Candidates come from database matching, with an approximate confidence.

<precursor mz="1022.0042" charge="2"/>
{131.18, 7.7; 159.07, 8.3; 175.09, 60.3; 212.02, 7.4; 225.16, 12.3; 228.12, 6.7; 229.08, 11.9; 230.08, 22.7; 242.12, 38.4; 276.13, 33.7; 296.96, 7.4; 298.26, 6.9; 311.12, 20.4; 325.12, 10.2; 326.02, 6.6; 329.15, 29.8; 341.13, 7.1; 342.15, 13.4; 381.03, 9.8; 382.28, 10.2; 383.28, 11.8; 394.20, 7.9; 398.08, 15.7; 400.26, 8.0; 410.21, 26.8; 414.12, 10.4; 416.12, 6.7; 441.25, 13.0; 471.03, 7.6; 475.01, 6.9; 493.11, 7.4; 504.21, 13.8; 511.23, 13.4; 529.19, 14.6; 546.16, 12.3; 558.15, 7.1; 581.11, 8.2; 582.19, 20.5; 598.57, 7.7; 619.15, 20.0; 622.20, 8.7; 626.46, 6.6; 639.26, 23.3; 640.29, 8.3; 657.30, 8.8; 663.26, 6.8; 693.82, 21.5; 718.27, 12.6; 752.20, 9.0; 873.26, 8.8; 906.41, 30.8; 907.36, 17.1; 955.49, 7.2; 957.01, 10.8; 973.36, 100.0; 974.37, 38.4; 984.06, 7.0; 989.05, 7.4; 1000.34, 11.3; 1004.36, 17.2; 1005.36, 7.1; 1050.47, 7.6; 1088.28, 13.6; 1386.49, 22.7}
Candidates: {"LQSVTQPNSDPGTVDLDTR": "99%"}
Mods: none; Elemental formula: C84H139N25O34; Species: Drosophila melanogaster; Measured neutral mass: 2041.994 Da; Order not fixed by the main ion series: L1-Q2, V4-T5, P7-S9, P11-T13, L16-D17
Fragment annotation:
{131.18, 7.7 "n/a"; 159.07, 8.3 "n/a"; 175.09, 60.3 "y1"; 212.02, 7.4 "n/a"; 225.16, 12.3 "b2-NH3"; 228.12, 6.7 "n/a"; 229.08, 11.9 "n/a"; 230.08, 22.7 "n/a"; 242.12, 38.4 "b2"; 276.13, 33.7 "y2"; 296.96, 7.4 "n/a"; 298.26, 6.9 "n/a"; 311.12, 20.4 "b3-H2O"; 325.12, 10.2 "n/a"; 326.02, 6.6 "n/a"; 329.15, 29.8 "b3"; 341.13, 7.1 "n/a"; 342.15, 13.4 "n/a"; 381.03, 9.8 "n/a"; 382.28, 10.2 "n/a"; 383.28, 11.8 "n/a"; 394.20, 7.9 "n/a"; 398.08, 15.7 "n/a"; 400.26, 8.0 "a4"; 410.21, 26.8 "b4-H2O"; 414.12, 10.4 "n/a"; 416.12, 6.7 "n/a"; 441.25, 13.0 "n/a"; 471.03, 7.6 "n/a"; 475.01, 6.9 "n/a"; 493.11, 7.4 "n/a"; 504.21, 13.8 "y4"; 511.23, 13.4 "b5-H2O"; 529.19, 14.6 "b5"; 546.16, 12.3 "n/a"; 558.15, 7.1 "n/a"; 581.11, 8.2 "n/a"; 582.19, 20.5 "n/a"; 598.57, 7.7 "n/a"; 619.15, 20.0 "y5"; 622.20, 8.7 "n/a"; 626.46, 6.6 "n/a"; 639.26, 23.3 "b6-H2O"; 640.29, 8.3 "n/a"; 657.30, 8.8 "b6"; 663.26, 6.8 "n/a"; 693.82, 21.5 "y13^2"; 718.27, 12.6 "y6"; 752.20, 9.0 "n/a"; 873.26, 8.8 "n/a"; 906.41, 30.8 "n/a"; 907.36, 17.1 "n/a"; 955.49, 7.2 "n/a"; 957.01, 10.8 "n/a"; 973.36, 100.0 "y9"; 974.37, 38.4 "y9 M+1"; 984.06, 7.0 "n/a"; 989.05, 7.4 "n/a"; 1000.34, 11.3 "n/a"; 1004.36, 17.2 "n/a"; 1005.36, 7.1 "n/a"; 1050.47, 7.6 "n/a"; 1088.28, 13.6 "y10"; 1386.49, 22.7 "y13"}

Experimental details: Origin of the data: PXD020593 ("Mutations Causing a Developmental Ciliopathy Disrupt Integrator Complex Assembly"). Species in the dataset: Drosophila melanogaster and Homo sapiens. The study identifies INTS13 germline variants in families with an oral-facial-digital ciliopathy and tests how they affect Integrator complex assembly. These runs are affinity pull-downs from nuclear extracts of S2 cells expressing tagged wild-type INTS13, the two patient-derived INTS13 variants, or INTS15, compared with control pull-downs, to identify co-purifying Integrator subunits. Cleavage enzyme: trypsin. MS instrument: Orbitrap Fusion. Expect fragment mass errors of up to 0.5 m/z.